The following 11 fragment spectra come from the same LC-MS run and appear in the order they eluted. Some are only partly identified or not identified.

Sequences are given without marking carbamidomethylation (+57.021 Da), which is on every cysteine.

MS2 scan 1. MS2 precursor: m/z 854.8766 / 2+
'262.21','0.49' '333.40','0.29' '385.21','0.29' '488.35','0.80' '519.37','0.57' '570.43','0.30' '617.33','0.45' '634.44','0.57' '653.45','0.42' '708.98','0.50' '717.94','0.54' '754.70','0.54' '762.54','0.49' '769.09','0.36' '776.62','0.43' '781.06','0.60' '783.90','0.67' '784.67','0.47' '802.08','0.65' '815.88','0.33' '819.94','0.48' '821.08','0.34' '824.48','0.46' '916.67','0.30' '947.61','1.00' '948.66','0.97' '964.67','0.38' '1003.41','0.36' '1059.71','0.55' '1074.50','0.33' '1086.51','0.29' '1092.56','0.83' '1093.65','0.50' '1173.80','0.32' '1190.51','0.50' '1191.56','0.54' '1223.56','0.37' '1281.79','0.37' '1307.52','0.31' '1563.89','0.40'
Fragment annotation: 262.21 = y2+ +DK, 333.40 = y3+ +A, 519.37 = y5+ +VS, 634.44 = y6+ +D, 964.67 = y9+ +QSD, 1092.56 = y10+ +K, 783.90 = y14++, 488.35 = b5+, 617.33 = b6+ +E, 1190.51 = b11+, 1093.65 = y10+ 13C
Ranked matches:
* AADETEKQSDDVSADK: near certain

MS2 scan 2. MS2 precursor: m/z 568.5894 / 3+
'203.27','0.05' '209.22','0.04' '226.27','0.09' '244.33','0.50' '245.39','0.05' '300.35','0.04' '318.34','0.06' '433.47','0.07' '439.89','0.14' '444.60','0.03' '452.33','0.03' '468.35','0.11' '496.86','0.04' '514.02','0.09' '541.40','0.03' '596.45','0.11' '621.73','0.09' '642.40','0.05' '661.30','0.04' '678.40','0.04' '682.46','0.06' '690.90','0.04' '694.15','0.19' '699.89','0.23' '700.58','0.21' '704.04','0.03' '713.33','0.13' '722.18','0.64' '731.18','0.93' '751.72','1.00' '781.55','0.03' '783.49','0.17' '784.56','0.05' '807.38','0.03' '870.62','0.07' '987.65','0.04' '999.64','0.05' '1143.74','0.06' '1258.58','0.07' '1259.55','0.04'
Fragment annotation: 514.02 = y9++, 621.73 = y11++ +ES, 694.15 = y13++ +GS, 751.72 = y14++ +D, 203.27 = b2+ +TT, 318.34 = b3+ +D, 678.40 = b7+, 731.18 = b14++, 226.27 = y2-H2O+, 244.33 = y2+ or y4++, 722.18 = b14-H2O++ or b14-NH3++
Ranked matches:
* TTDGSESPPDTEKDPK: very likely

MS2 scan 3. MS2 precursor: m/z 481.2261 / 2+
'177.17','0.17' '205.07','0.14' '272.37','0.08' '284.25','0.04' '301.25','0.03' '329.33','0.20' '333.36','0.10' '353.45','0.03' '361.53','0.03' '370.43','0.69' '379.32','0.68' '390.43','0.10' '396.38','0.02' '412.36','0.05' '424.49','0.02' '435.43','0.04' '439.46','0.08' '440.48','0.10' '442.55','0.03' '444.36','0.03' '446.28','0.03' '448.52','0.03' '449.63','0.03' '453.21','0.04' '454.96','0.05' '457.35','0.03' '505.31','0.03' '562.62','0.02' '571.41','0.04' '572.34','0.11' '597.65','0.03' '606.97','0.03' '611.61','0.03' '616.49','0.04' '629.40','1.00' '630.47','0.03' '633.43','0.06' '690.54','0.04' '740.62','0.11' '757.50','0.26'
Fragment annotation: 272.37 = y2+ +PR, 329.33 = y3+ +G, 457.35 = y4+ +Q, 572.34 = y5+ +D, 629.40 = y6+ +G, 757.50 = y7+ +Q, 379.32 = y7++, 205.07 = b2+ +GF, 333.36 = b3+ +Q, 390.43 = b4+ +G, 505.31 = b5+ +D, 633.43 = b6+ +Q, 690.54 = b7+ +G, 439.46 = y4-H2O+, 440.48 = y4-NH3+, 370.43 = y7-H2O++, 616.49 = b6-NH3+, 177.17 = a2+, 630.47 = y6+ 13C
Ranked matches:
* GFQGDQGPR: near certain

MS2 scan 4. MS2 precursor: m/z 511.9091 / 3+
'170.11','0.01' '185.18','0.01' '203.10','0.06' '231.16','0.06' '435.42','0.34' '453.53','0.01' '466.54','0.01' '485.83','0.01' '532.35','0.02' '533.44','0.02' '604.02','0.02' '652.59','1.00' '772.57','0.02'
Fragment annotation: 532.35 = y4+, 652.59 = y13++, 231.16 = b2+ +TE, 203.10 = a2+
Ranked matches:
* TEPGSSAAVSDPCKK: very likely

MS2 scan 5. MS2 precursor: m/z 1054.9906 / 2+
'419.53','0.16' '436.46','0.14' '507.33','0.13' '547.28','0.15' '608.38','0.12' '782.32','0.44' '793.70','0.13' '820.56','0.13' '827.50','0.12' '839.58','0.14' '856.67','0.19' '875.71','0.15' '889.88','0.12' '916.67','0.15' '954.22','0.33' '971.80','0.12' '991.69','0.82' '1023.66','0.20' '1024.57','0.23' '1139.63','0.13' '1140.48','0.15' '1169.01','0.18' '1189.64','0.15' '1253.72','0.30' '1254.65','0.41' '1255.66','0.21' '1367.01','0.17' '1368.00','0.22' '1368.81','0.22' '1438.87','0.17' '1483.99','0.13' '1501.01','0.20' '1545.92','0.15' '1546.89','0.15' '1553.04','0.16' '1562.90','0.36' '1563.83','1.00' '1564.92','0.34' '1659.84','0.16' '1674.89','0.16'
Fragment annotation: 1024.57 = y9+, 1139.63 = y10+ +D, 1253.72 = y11+ +N, 1367.01 = y12+ +I, 1562.90 = y14+ +PV, 782.32 = y14++, 889.88 = y16++ +SQ, 419.53 = b4+, 547.28 = b5+ +Q, 856.67 = b8+ +PVI, 1545.92 = y14-NH3+, 839.58 = b8-NH3+, 1674.89 = b15-H2O+, 1546.89 = y14-NH3+ 13C
Ranked matches:
* IM[Oxidation]ASQPVINDTEM[Oxidation]ETNVGK: very likely

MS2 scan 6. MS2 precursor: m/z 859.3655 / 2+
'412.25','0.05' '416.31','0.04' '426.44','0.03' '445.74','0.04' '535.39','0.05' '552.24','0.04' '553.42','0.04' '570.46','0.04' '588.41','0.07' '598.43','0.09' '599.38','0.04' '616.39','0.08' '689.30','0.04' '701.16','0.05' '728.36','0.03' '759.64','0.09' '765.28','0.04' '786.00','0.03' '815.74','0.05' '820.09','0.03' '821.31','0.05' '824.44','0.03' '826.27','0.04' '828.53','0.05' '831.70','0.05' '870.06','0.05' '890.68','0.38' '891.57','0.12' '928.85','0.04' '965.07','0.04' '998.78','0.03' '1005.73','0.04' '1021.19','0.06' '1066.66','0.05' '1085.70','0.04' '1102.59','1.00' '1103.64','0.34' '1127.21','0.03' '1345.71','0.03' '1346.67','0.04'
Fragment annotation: 890.68 = y8+, 1102.59 = y10+ +PD, 1345.71 = y12+ +GW, 759.64 = y14++ +GD, 616.39 = b6+, 828.53 = b8+ +PD, 412.25 = b5-H2O+, 598.43 = b6-H2O+, 588.41 = a6+, 891.57 = y8+ 13C, 1103.64 = y10+ 13C
Ranked matches:
* SIGDGWPDPSSDNENK: very likely

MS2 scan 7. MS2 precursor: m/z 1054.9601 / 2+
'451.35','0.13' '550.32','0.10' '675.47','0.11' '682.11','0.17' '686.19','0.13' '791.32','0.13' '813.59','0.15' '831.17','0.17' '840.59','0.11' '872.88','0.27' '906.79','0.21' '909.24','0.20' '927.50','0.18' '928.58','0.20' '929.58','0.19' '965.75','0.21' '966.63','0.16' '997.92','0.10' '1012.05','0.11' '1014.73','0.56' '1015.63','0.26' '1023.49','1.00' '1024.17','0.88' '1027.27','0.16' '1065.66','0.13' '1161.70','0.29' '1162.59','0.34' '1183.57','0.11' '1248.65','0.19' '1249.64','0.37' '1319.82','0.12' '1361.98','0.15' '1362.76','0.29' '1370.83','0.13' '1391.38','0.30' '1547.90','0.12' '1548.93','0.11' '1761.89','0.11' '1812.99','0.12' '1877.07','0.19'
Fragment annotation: 675.47 = y5+, 927.50 = y7+ +HD, 1161.70 = y9+ +PH, 1248.65 = y10+ +S, 1361.98 = y11+ +I, 1547.90 = y13+ +GE, 831.17 = y14++ +L, 997.92 = y17++ +SVM[Oxidation], 1319.82 = b12+, 1548.93 = y13+ 13C
Ranked matches:
* DSVM[Oxidation]LGEISPHHDYYDSK: near certain

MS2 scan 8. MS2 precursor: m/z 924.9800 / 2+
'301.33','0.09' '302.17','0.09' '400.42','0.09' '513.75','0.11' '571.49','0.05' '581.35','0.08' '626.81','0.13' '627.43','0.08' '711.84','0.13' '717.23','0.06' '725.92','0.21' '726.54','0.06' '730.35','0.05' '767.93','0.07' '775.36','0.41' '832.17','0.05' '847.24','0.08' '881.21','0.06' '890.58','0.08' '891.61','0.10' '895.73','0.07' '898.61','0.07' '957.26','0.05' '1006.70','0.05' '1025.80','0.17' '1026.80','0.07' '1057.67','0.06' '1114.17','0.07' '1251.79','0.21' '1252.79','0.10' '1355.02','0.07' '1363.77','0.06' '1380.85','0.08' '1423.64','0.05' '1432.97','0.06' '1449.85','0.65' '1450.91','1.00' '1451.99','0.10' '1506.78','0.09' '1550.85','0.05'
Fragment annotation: 1025.80 = y9+, 513.75 = y9++, 1251.79 = y11+ +PE, 626.81 = y11++, 1449.85 = y13+ +PT, 775.36 = y14++ +V, 301.33 = b3+ +NSV, 400.42 = b4+ +V, 1363.77 = b13+, 1432.97 = y13-NH3+, 581.35 = b6-NH3+, 1026.80 = y9+ 13C, 1252.79 = y11+ 13C
Ranked matches:
* NSVVPTPEPEIEAEIPK: very likely

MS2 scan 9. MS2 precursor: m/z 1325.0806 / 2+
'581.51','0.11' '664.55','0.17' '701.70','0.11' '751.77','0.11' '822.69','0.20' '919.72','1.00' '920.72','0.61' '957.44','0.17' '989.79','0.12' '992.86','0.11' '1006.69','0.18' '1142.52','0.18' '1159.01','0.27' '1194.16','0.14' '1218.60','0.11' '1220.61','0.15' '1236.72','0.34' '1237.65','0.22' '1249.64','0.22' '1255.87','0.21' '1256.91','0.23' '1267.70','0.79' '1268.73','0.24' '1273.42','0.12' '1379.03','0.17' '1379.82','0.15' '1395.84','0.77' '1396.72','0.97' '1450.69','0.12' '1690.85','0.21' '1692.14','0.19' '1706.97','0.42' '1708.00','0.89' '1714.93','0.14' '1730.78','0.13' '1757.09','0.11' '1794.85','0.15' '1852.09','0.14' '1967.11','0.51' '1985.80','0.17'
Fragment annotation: 664.55 = y5+, 822.69 = y7+ +GT, 919.72 = y8+ +P, 1006.69 = y9+ +S, 1267.70 = y11+ +TC, 1395.84 = y12+ +Q, 1706.97 = y15+ +PTI, 1194.16 = y21++, 1730.78 = b15+, 1249.64 = y11-H2O+, 1236.72 = b11-H2O+, 920.72 = y8+ 13C, 1268.73 = y11+ 13C
Ranked matches:
* YVNCFDGSPTIQTCSPGTLFNDR: very likely

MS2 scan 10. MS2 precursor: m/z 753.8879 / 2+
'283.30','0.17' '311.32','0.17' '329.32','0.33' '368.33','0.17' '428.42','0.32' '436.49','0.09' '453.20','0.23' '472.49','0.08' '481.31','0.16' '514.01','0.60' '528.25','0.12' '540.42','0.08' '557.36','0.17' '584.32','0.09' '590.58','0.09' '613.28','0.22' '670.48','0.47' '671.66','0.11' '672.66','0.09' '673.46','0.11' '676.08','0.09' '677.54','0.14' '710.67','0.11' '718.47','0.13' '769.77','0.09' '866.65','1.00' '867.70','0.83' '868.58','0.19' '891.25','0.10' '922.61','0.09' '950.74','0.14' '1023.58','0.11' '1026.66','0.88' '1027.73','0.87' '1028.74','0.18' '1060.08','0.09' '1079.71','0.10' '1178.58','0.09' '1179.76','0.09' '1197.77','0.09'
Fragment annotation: 329.32 = y3+ +PGR, 428.42 = y4+ +V, 557.36 = y5+ +E, 670.48 = y6+ +L, 866.65 = y8+ +PV, 1026.66 = y9+ +C, 514.01 = y9++, 368.33 = b3+ +YFG, 481.31 = b4+ +I, 950.74 = b8+, 1079.71 = b9+ +E, 1178.58 = b10+ +V, 540.42 = y5-NH3+, 283.30 = a2+, 922.61 = a8+, 311.32 = b2+ or y3-H2O+, 671.66 = y6+ 13C
Ranked matches:
* YFGICPVLEVPGR: near certain

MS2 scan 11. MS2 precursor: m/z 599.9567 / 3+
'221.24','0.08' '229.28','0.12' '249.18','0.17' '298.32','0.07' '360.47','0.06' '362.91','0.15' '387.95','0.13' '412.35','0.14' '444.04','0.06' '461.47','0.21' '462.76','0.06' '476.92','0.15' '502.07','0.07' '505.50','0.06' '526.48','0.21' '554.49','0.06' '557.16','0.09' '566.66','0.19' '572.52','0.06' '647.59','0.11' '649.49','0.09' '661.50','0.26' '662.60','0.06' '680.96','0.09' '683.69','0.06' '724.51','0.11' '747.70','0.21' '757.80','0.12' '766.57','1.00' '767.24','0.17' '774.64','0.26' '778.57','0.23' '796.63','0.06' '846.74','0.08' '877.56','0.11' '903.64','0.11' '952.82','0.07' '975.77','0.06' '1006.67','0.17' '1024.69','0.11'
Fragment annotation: none made
Ranked matches: no reliable match

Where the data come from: Origin (species): Drosophila melanogaster. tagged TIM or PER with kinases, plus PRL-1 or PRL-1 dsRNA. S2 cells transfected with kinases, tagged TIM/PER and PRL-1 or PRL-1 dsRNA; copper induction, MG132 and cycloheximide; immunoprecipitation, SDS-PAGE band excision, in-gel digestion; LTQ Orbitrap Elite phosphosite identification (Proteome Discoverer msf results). Experimental condition: strain: S2; material: cells, immunoprecipitated gel band. Digestion protease: trypsin. Spectra from LTQ Orbitrap Elite, fragmentation method CID. Fragment tolerance: 0.5 m/z.